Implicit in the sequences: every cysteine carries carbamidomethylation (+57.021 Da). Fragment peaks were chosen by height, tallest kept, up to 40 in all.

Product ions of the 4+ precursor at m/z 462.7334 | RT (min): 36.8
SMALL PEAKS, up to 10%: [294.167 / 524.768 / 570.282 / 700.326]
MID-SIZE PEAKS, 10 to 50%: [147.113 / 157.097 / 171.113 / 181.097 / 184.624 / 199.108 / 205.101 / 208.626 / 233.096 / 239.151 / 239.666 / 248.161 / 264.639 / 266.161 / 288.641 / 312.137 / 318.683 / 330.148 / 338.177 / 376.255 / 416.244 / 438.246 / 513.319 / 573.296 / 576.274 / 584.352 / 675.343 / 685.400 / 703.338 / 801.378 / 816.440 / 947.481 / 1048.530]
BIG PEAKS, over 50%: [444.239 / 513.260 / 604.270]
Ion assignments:
ion	m/z
y1	147.11
int. PT-CO	171.11
int. PT-H2O	181.10
int. PT	199.11
int. TM-CO	205.10
int. TM	233.10
b2-NH3	239.15
y2	248.16
int. HK	266.16
int. PTM-H2O	312.14
int. PTM	330.15
y3	376.26
a4	416.24
int. TAHK	438.25
b4	444.24
y4	513.32
y9 2+	524.77
y10 2+	573.30
a5	576.27
y5	584.35
b5	604.27
a6	675.34
y6	685.40
b6	703.34
y7	816.44
y8	947.48
y9	1048.53
Call: VRGMCVPTMMTAHKTK
Certainty: 99%
Also possible: none in contention
Modifications: only the fixed ones
Elemental formula: C76H134N24O21S4
Calculated mass: 1846.9038 Da
Mass error: +0.4 ppm
Explained intensity: 75%
Bonds covered: 12 of 15
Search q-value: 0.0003
Neutral mass: 1846.904 Da
Residues the ladder does not order: V1-M4

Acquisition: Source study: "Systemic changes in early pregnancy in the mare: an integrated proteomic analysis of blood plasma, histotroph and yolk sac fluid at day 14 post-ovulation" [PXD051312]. Taxonomy: Equus caballus. Digestion of the proteins employed trypsin. Peptides were fragmented with HCD.